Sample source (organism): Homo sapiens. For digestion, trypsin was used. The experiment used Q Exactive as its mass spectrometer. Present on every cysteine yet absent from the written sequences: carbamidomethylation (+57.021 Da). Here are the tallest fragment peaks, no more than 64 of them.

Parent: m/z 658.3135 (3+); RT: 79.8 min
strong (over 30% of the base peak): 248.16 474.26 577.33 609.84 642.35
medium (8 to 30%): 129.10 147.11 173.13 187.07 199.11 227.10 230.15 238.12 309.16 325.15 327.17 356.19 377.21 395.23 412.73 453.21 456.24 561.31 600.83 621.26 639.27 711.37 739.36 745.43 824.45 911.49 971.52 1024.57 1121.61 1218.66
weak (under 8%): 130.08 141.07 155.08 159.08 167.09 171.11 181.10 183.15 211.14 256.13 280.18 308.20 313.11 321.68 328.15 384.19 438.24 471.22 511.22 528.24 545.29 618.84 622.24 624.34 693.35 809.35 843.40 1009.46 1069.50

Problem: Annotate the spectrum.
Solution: 147.11 = y1 +K, 248.16 = y2 +T, 474.26 = y4 +PE, 545.29 = y5 +A, 642.35 = y6 +P, 321.68 = y6^2, 809.35 = y7 +S(ph), 1009.46 = y9 +SL, 187.07 = b2 +AD, 129.10 = y1-18, 130.08 = y1-17, 230.15 = y2-18, 456.24 = y4-18, 624.34 = y6-18, 711.37 = y7-98, 356.19 = y7-98^2, 824.45 = y8-98, 412.73 = y8-98^2, 453.21 = y8-17^2, 911.49 = y9-98, 1024.57 = y10-98, 1121.61 = y11-98, 561.31 = y11-98^2, 609.84 = y12-98^2, 313.11 = b4-18, 511.22 = b6-18, 639.27 = b7-18, 159.08 = a2, 155.08 = GP internal, 171.11 = PT-28 internal, 181.10 = PT-18 internal, 183.15 = PL-28 internal, 199.11 = PT internal, 211.14 = PL internal, 227.10 = PE internal, 238.12 = GPT-18 internal, 256.13 = GPT internal, 308.20 = PPL internal, 309.16 = PTQ-18 internal, 327.17 = PTQ internal, 328.15 = PET internal, 384.19 = GPTQ internal, 395.23 = PPLS internal

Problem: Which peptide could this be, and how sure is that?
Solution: ADSGPTQPPLSLS(ph)PAPETK
Estimated confidence: 99%

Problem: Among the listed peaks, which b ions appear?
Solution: b2.

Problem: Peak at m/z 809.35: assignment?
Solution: m/z 809.35: y7, the last 7 residues (SPAPETK), charge 1+.